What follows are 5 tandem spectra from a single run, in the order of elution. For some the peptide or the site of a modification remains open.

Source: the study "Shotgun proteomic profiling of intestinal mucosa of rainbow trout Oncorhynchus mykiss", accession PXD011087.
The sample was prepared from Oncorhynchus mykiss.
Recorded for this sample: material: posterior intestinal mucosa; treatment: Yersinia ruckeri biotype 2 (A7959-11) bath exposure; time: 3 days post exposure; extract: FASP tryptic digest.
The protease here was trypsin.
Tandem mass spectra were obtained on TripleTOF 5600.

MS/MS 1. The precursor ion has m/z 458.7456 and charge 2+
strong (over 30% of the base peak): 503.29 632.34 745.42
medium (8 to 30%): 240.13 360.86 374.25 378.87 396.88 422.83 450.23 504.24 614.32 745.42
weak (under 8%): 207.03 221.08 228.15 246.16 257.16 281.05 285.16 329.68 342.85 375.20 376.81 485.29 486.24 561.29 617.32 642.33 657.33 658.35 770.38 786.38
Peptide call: GNIEEARK - confident
Identified fragments:
374.25: y3
503.29: y4
632.34: y5
745.42: y6
770.38: b7
485.29: y4-H2O
614.32: y5-H2O
257.16: a3
450.23: precursor-NH3²⁺
228.15: int. AR

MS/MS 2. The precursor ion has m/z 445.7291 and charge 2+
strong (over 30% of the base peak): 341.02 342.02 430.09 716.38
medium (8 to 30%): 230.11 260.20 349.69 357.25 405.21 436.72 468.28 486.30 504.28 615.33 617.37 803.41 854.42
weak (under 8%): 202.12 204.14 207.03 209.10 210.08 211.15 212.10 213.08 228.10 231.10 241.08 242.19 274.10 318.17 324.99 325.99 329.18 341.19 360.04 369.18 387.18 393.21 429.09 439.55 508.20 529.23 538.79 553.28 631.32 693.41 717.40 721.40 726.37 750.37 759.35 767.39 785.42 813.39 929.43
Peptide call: SSTEEPLK - fairly confident
Identified fragments:
260.20: y2
357.25: y3
615.33: y5
716.38: y6
803.41: y7
242.19: y2-H2O
468.28: y4-H2O
349.69: y6-H2O²⁺
393.21: y7-H2O²⁺
436.72: precursor-H2O²⁺

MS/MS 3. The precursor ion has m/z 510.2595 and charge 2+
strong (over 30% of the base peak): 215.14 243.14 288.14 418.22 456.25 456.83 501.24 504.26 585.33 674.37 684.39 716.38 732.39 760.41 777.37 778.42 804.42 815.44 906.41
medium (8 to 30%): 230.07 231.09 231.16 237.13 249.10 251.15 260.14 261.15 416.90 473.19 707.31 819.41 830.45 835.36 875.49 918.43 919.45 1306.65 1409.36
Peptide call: unknown

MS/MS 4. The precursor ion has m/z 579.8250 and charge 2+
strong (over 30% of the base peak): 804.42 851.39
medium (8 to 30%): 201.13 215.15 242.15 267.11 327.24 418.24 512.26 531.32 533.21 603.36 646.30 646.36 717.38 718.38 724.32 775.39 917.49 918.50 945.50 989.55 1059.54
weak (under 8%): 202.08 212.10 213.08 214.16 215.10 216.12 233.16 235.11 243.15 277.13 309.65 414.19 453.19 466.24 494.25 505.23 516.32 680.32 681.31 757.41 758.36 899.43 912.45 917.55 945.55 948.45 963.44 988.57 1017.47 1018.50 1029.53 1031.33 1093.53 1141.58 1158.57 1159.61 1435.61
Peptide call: GLALSNSEVIR - leaning
Identified fragments:
516.32: y4
603.36: y5
717.38: y6
804.42: y7
917.49: y8
242.15: b3
214.16: a3

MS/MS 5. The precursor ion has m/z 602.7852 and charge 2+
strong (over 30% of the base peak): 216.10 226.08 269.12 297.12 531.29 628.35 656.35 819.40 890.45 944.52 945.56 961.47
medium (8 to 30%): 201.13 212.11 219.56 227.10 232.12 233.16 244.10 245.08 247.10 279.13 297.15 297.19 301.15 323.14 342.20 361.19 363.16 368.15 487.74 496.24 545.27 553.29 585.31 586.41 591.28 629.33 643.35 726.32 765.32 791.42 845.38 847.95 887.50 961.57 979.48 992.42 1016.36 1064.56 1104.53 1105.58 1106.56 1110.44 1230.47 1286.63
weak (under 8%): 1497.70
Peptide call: ENAAYSQFFK - fairly confident
Identified fragments:
656.35: y5
819.40: y6
890.45: y7
961.47: y8
226.08: b2-H2O
297.12: b3-H2O
368.15: b4-H2O
216.10: a2
363.16: int. SQF